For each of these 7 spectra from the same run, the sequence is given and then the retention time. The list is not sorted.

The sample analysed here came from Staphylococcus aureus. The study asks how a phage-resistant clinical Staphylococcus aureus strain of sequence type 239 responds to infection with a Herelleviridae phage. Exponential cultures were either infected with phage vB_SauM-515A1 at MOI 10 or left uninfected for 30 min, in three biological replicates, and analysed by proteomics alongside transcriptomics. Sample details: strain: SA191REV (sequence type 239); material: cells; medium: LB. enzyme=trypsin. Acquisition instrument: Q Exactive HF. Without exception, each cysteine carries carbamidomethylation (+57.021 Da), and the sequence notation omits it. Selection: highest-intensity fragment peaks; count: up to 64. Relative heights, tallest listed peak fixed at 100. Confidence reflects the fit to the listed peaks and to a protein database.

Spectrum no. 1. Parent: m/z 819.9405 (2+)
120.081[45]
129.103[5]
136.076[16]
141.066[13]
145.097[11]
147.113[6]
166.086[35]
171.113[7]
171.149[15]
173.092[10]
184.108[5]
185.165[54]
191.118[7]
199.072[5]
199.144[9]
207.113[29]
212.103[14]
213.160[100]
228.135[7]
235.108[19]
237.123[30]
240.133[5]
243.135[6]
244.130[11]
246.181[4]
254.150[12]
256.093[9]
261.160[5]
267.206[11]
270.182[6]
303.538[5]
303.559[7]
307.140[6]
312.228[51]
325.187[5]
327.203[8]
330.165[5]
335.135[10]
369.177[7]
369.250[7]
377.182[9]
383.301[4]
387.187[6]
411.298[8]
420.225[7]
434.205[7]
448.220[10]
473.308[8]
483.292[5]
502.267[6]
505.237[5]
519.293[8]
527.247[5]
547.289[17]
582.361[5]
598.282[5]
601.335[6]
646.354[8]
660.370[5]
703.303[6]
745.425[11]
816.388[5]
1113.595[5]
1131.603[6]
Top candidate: LVVVGGGYIGSELGTAF (confidence 0.99)
What each peak is: imm(F) = 120.081, imm(Y) = 136.076, int TA-CO = 145.097, y1 = 166.086, int IG = 171.113, int VV-CO = 171.149, int TA = 173.092, a2 = 185.165, int VV = 199.144, b2 = 213.160, y2 = 237.123, int EL = 243.135, b3 = 312.228, int SEL = 330.165, int GGGY = 335.135, y4-H2O = 377.182, a4 = 383.301, int IGSE = 387.187, b4 = 411.298, b7 = 582.361, b8 = 745.425, b12-H2O = 1113.595, b12 = 1131.603
RT: 125.1 min

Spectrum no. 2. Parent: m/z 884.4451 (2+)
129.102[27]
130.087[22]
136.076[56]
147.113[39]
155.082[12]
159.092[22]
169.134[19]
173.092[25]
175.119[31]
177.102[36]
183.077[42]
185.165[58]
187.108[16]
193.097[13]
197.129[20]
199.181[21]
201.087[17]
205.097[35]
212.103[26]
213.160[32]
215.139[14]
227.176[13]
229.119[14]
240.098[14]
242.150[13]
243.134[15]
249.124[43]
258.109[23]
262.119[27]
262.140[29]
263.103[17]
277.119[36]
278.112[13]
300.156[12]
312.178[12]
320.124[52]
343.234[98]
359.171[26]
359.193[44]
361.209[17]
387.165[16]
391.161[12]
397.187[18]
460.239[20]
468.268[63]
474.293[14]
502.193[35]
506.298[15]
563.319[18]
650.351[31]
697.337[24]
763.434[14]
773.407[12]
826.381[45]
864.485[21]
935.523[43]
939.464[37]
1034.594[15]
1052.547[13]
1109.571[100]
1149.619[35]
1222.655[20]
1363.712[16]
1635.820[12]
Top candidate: EAGFDVDVATLSGYPVK (confidence 0.99)
What each peak is: y1-H2O = 129.102, y1-NH3 = 130.087, imm(Y) = 136.076, y1 = 147.113, a2 = 173.092, b2-H2O = 183.077, b2 = 201.087, b3-H2O = 240.098, b3 = 258.109, int GFD = 320.124, y3 = 343.234, int TLSG = 359.193, b4-H2O = 387.165, int AGFD = 391.161, y9++ = 468.268, b5-H2O = 502.193, y4 = 506.298, y5 = 563.319, y6 = 650.351, y7 = 763.434, y8 = 864.485, y9 = 935.523, y10 = 1034.594, y11 = 1149.619, y13 = 1363.712
RT: 91.2 min

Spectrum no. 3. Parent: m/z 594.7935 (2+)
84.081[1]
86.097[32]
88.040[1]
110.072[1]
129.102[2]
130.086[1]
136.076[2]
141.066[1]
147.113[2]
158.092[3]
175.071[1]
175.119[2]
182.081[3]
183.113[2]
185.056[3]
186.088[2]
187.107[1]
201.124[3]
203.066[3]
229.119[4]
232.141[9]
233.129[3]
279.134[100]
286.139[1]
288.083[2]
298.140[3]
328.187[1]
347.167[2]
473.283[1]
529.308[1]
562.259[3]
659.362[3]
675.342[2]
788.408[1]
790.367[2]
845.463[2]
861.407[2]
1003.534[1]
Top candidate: LDVADISQN(+0.98)GR (confidence 0.99)
What each peak is: imm(L/I) = 86.097, imm(D) = 88.040, y1-NH3 = 158.092, y1 = 175.119, a2 = 201.124, b2 = 229.119, y2 = 232.141, int DVA = 286.139, b3 = 328.187, y3 = 347.167, y5 = 562.259, y6 = 675.342, y7 = 790.367, y8 = 861.407
RT: 60.4 min

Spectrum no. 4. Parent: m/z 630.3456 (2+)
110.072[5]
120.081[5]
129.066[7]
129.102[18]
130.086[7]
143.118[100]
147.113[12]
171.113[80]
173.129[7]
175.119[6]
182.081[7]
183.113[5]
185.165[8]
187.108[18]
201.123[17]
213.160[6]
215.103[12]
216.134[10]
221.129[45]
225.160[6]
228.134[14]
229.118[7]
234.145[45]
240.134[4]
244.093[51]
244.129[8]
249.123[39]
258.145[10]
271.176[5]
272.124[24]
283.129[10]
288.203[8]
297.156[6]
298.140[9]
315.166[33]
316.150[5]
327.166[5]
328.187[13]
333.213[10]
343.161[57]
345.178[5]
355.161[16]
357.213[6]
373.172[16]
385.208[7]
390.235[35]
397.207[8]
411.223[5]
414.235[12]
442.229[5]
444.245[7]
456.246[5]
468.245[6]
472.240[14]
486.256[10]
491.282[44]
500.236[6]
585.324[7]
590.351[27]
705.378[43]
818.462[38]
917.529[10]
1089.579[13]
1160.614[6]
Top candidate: VAGDVIDVTGVSK (confidence 0.99)
What each peak is: int AG = 129.066, y1-H2O = 129.102, y1-NH3 = 130.086, a2 = 143.118, y1 = 147.113, b2 = 171.113, int VT-CO = 173.129, int VT-H2O = 183.113, int VI-CO = 185.165, int VS = 187.108, int VT = 201.123, int VI = 213.160, int DV = 215.103, y2-H2O = 216.134, b3 = 228.134, int ID = 229.118, y2 = 234.145, int VTG-H2O = 240.134, int AGD = 244.093, int GVS = 244.129, int VTG = 258.145, int GDV = 272.124, int DVT-H2O = 298.140, a4 = 315.166, int DVT = 316.150, int DVI = 328.187, y3 = 333.213, b4 = 343.161, int TGVS = 345.178, int VTGV = 357.213, int DVTG = 373.172, int GDVI = 385.208, y4 = 390.235, a5 = 414.235, b5 = 442.229, y5 = 491.282, y6 = 590.351, y7 = 705.378, y8 = 818.462, y9 = 917.529, y11 = 1089.579, y12 = 1160.614
RT: 65.7 min

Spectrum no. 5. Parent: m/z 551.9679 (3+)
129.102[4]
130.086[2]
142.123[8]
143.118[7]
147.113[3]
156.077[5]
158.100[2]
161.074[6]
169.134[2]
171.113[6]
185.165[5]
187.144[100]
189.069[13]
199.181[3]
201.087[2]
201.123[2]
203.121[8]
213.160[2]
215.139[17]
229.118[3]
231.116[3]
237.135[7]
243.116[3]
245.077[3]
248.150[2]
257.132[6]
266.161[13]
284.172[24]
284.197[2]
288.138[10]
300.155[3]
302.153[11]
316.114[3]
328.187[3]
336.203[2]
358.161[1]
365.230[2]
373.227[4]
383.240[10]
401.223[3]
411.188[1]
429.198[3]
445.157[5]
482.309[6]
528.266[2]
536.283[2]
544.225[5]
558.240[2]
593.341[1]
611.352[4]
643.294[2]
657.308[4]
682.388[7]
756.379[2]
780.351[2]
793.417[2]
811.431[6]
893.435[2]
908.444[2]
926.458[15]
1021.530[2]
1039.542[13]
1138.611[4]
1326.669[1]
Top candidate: TIIGMVLDEAEVVHK (confidence 0.99)
What each peak is: y1-H2O = 129.102, y1-NH3 = 130.086, int IG-CO = 143.118, y1 = 147.113, int GM-CO = 161.074, int IG = 171.113, int VL-CO = 185.165, a2 = 187.144, int GM = 189.069, int EA = 201.087, int LD-CO = 201.123, int MV-CO = 203.121, int VL = 213.160, b2 = 215.139, int LD = 229.118, int MV = 231.116, int VH = 237.135, int DE = 245.077, y2-H2O = 266.161, y2 = 284.172, int IIG = 284.197, int GMV = 288.138, int AEV = 300.155, int IGM = 302.153, int DEA = 316.114, int VLD = 328.187, int VVH = 336.203, int LDE = 358.161, y3-H2O = 365.230, y3 = 383.240, int IGMV = 401.223, int LDEA = 429.198, int DEAE = 445.157, y4 = 482.309, y5-H2O = 593.341, y5 = 611.352, y6 = 682.388, y7-H2O = 793.417, y7 = 811.431, y8-H2O = 908.444, y8 = 926.458, y9-H2O = 1021.530, y9 = 1039.542, y10 = 1138.611, y12 = 1326.669
RT: 99.1 min

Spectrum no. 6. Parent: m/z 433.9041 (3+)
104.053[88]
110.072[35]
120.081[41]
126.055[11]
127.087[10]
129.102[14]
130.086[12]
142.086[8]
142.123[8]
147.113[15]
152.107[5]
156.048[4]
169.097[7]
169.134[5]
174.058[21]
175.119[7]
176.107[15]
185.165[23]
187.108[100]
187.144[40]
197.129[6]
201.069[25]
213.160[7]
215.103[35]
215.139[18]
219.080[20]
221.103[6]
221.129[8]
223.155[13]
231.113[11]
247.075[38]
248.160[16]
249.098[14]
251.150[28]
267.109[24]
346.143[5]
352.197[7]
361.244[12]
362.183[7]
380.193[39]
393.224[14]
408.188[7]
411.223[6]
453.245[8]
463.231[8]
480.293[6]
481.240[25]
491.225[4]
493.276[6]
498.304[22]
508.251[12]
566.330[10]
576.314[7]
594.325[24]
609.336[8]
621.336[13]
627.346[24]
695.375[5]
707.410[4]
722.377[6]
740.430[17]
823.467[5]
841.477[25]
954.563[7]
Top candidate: MDVLTIEHLTK (confidence 0.99)
What each peak is: imm(M) = 104.053, imm(H) = 110.072, y1-H2O = 129.102, y1-NH3 = 130.086, y1 = 147.113, a2 = 219.080, b2 = 247.075, y2 = 248.160, b3 = 346.143, int HLT = 352.197, y3 = 361.244, int IEH-H2O = 362.183, int IEH = 380.193, y4-H2O = 480.293, int TIEH = 481.240, int IEHL = 493.276, y4 = 498.304, y10-NH3++ = 576.314, y5-H2O = 609.336, y5 = 627.346, y6 = 740.430, y7-H2O = 823.467, y7 = 841.477, y8 = 954.563
RT: 75.6 min

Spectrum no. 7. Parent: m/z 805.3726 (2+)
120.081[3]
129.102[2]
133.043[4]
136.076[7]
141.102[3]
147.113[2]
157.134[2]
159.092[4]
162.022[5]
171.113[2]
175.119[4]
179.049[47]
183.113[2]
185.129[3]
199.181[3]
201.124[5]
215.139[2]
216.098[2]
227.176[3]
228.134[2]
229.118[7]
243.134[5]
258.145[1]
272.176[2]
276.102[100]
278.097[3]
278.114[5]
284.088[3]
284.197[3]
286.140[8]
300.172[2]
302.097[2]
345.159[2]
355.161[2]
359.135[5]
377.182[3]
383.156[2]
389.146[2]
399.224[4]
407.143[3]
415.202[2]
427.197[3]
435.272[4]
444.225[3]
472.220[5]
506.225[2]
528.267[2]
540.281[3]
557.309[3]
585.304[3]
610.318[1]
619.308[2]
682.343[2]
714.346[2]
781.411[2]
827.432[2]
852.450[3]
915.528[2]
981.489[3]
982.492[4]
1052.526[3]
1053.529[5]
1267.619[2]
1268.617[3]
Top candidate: IWDGLLEYNVMPC (confidence 0.98)
What each peak is: imm(C(cam)) = 133.043, imm(Y) = 136.076, imm(W) = 159.092, int GL = 171.113, y1 = 179.049, int LL-CO = 199.181, int LE-CO = 215.139, int LL = 227.176, int LE = 243.134, a2 = 272.176, y2 = 276.102, int YN = 278.114, int GLL = 284.197, int DGL = 286.140, b2 = 300.172, int NVM = 345.159, int WDG = 359.135, int YNV = 377.182, int DGLL = 399.224, y3 = 407.143, b3 = 415.202, a4 = 444.225, b4 = 472.220, int EYNV = 506.225, a5 = 557.309, b5 = 585.304, b7 = 827.432
RT: 110.9 min